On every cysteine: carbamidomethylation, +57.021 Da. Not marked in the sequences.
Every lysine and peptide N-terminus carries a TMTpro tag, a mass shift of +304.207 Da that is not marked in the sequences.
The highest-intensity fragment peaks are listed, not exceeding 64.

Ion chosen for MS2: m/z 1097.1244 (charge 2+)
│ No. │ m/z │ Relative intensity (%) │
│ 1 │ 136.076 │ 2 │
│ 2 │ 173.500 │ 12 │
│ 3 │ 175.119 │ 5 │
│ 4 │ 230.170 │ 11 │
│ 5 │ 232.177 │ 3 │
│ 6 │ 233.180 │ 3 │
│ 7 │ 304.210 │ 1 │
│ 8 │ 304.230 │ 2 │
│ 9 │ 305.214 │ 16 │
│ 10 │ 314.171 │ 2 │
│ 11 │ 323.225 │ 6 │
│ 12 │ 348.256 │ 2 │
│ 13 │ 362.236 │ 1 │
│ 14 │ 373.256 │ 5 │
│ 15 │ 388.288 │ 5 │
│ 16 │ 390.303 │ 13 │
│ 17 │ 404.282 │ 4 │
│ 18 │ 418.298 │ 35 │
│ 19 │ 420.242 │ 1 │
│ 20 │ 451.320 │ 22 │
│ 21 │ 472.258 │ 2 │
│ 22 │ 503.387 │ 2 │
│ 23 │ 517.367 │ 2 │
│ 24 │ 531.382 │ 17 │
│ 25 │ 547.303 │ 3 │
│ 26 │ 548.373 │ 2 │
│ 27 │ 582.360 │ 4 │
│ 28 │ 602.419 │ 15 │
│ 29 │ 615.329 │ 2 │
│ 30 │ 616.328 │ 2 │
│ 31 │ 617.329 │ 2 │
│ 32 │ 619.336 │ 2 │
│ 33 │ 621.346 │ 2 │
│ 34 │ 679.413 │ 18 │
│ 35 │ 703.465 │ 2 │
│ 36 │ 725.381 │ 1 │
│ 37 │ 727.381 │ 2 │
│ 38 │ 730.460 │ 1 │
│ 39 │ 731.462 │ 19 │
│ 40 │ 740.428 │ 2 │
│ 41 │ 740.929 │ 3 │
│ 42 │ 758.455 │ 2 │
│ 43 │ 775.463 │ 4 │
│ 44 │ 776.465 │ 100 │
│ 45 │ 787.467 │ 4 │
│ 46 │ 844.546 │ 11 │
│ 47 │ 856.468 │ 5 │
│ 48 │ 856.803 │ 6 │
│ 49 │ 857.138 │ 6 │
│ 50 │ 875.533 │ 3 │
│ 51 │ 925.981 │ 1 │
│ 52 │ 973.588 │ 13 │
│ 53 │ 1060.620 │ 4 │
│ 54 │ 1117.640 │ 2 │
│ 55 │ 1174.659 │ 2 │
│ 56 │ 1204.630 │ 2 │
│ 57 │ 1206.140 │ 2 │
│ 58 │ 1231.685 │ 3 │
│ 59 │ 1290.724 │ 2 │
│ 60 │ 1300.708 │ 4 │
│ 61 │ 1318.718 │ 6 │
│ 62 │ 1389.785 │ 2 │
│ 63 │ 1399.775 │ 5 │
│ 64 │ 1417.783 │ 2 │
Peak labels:
451.320 y1+ +K
582.360 y2+ +M
679.413 y3+ +P
776.465 y4+ +P
875.533 y5+ +V
418.298 b1+ +I
531.382 b2+ +I
602.419 b3+ +A
731.462 b4+ +E
844.546 b5+ +L
973.588 b6+ +E
1060.620 b7+ +S
1117.640 b8+ +G
1174.659 b9+ +G
1231.685 b10+ +G
1318.718 b11+ +S
1417.783 b12+ +V
758.455 y4-H2O+
1300.708 b11-H2O+
1399.775 b12-H2O+
390.303 a1+
503.387 a2+
703.465 a4+
1290.724 a11+
1389.785 a12+
314.171 internal-IAE
305.214 intact tag
Call: IIAELESGGGSVPPMK
Estimated probability: 0.99
Theoretical neutral mass: 2192.2372 Da
Precursor mass error: -1.3 ppm
Backbone bonds with an ion: 15 of 15
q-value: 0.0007
Observed mass: 2192.234 Da

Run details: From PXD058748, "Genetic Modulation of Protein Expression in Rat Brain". Sample origin: Rattus norvegicus. Experimental condition: material: whole brain. The digesting enzyme was trypsin. Spectra were recorded on Orbitrap Fusion using HCD fragmentation.